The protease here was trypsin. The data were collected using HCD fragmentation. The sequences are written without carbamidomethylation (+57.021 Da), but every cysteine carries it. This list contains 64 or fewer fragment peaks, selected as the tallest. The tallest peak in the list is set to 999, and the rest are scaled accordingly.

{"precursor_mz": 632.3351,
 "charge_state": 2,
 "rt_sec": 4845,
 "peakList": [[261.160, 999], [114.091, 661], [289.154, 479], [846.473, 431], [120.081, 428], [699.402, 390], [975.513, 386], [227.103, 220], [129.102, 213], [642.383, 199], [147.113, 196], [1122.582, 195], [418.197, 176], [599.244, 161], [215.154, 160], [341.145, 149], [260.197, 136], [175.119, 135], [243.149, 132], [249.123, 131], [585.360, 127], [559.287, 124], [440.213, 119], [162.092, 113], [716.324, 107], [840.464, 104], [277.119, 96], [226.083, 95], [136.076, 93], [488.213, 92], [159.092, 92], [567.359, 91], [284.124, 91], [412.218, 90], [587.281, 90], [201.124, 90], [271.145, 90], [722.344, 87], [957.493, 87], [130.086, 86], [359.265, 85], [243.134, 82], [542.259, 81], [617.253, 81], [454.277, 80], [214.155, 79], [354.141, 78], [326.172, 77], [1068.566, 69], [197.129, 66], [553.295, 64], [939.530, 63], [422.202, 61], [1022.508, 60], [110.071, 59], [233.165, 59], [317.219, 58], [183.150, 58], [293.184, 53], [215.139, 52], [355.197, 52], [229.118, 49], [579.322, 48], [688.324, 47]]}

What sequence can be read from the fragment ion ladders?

The precursor's neutral mass is 1262.656 Da, given m/z 632.3351 and charge 2+.

Take water plus a proton (19.018) as the start and read the y series from the C-terminus:
y1 147.113: +128.095 = K
y2 260.197: +113.084 = L/I
y3 359.265: +99.068 = V
y5 585.360: +226.095 = a gap, perhaps E + P
y6 642.383: +57.023 = G
y7 699.402: +57.019 = G
y8 846.473: +147.071 = F
y9 975.513: +129.040 = E
y10 1122.582: +147.069 = F
Gap between the last y ion and the whole peptide (MH+): 141.08 = V with the terminal +42.01

b ladder, starting at 1.007 for a proton, read from the N-terminus:
b? 289.154: +288.147 = an unresolved gap
b? 418.197: +129.043 = E

Reading, N- to C-terminus: [Acetyl]-VFEFGG{226.095}VLK (unresolved stretches are given as masses). L stands for leucine or isoleucine, which have the same mass.

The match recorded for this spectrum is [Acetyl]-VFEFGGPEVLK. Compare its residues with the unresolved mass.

226.095: PE, 226.095 by calculation
The peptide's calculated mass is 1262.655 Da.

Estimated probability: 0.99
Assignments: {"a1": 114.09, "imm. F": 120.08, "y1-H2O": 129.10, "y1-NH3": 130.09, "y1": 147.11, "internal EV-CO": 201.12, "internal PE": 227.10, "internal EV": 229.12, "internal FE-CO": 249.12, "y2": 260.20, "a2": 261.16, "b2-H2O": 271.15, "internal FE": 277.12, "internal GPE": 284.12, "b2": 289.15, "y5^2+": 293.18, "internal PEV": 326.17, "internal GGPE": 341.15, "y3": 359.27, "b3": 418.20, "y5": 585.36, "y6": 642.38, "y7": 699.40, "y8": 846.47, "y9": 975.51, "y10": 1122.58}